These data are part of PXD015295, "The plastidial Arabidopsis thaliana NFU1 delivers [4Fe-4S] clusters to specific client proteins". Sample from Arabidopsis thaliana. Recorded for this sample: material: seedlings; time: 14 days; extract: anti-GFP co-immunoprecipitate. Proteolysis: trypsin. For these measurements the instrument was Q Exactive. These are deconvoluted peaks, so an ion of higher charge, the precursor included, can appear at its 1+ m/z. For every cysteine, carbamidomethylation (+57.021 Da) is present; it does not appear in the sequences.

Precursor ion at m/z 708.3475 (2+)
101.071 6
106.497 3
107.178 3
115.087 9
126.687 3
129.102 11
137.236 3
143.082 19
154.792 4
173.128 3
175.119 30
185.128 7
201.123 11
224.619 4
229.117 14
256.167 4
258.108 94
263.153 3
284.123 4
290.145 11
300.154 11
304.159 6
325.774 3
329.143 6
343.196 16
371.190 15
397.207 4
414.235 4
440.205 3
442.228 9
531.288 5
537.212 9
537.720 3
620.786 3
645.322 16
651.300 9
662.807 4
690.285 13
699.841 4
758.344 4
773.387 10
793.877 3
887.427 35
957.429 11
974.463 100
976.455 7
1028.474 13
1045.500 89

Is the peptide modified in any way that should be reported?
No reportable modification.

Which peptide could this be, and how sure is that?
AADLASNQNQLDR, almost certain

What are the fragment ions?
y8 at 974.463 | b3 at 258.108 | y9 at 1045.500 | y7 at 887.427 | y1 at 175.119 | b2 at 143.082 | a4 at 343.196 | y5 at 645.322 | b4 at 371.190 | DL internal at 229.117 | y9-NH3 at 1028.474 | ADL internal at 300.154 | y8-NH3 at 957.429 | DL-CO internal at 201.123 | y2 at 290.145 | y6 at 773.387 | b5 at 442.228 | a2 at 115.087 | LA internal at 185.128 | imm(Q) at 101.071 | y4 at 531.288 | prec-NH3++ at 699.841 | a5 at 414.235

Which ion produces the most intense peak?
The ion y8 accounts for m/z 974.463: the last 8 residues (SNQNQLDR), charge 1+.